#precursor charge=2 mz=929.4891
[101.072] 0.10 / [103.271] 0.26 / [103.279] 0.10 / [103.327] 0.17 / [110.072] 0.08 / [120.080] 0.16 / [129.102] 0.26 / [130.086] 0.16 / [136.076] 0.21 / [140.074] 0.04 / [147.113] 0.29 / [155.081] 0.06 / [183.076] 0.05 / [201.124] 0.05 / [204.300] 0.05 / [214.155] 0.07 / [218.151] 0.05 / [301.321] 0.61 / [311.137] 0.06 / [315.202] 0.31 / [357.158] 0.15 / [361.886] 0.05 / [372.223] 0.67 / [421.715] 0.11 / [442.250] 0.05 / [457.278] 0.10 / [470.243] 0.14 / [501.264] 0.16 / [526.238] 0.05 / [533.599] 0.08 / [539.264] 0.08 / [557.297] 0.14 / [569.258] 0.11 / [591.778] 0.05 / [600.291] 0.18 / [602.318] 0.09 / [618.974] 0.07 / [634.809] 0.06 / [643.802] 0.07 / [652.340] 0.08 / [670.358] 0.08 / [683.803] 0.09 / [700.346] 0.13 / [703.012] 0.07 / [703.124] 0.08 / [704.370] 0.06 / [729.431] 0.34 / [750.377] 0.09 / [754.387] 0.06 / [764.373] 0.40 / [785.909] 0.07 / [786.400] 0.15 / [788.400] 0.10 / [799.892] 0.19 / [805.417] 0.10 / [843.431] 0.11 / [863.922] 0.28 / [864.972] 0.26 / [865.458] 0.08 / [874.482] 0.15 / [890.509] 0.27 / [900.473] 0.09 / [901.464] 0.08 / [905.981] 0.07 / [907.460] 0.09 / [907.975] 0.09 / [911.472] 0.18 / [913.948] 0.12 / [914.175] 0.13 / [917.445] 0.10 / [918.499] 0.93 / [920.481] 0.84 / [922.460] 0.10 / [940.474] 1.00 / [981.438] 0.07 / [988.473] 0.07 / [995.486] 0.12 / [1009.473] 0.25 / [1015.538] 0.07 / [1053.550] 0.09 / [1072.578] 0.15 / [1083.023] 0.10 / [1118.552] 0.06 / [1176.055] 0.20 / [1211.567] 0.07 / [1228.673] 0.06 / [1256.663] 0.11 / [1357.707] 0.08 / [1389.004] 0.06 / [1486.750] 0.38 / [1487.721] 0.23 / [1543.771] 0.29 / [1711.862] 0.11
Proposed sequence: EASLRFTLPGPSTEGPAK
Estimated probability: 0.99
Formula: C82H132N22O27
Mass error: +0.2 ppm
Intensity explained: 52%
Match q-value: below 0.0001
Organism: Mus musculus
Stretches of unproven order: A2-R5, P11-S12
Peak assignments: 147.113 = y(1), 218.151 = y(2), 315.202 = y(3), 372.223 = y(4), 501.264 = y(5), 602.318 = y(6), 786.400 = y(8), 843.431 = y(9), 940.474 = y(10), 1053.550 = y(11), 864.972 = y(17)²⁺, 557.297 = b(5), 704.370 = b(6), 805.417 = b(7), 918.499 = b(8), 1072.578 = b(10), 1256.663 = b(12), 1357.707 = b(13), 1486.750 = b(14), 1543.771 = b(15), 1711.862 = b(17), 129.102 = y(1)-H2O, 130.086 = y(1)-NH3, 201.124 = y(2)-NH3, 922.460 = y(10)-H2O, 183.076 = b(2)-H2O, 788.400 = b(7)-NH3, 901.464 = b(8)-NH3, 670.358 = b(13)-H2O²⁺, 890.509 = a(8), 1228.673 = a(12), 920.481 = prec-H2O²⁺, 155.081 = internal PG, 569.258 = internal PGPSTE, 120.080 = Imm-F

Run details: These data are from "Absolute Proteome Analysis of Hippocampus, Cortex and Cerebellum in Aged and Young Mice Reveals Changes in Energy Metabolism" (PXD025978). Sample organism: Mus musculus. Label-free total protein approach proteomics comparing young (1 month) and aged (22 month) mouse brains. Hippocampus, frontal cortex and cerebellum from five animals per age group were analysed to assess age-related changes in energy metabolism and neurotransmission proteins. Brain regions lysed in SDS; MED FASP digestion with LysC then trypsin without cysteine alkylation; LC-MS/MS on Q Exactive HF; MaxQuant analysis with total protein approach quantification. Sample conditions: strain: C57BL/10J; extract: SDS lysate, MED FASP LysC and trypsin digest. Proteolysis: trypsin. MS2 spectra: HCD, acquired on Q Exactive HF.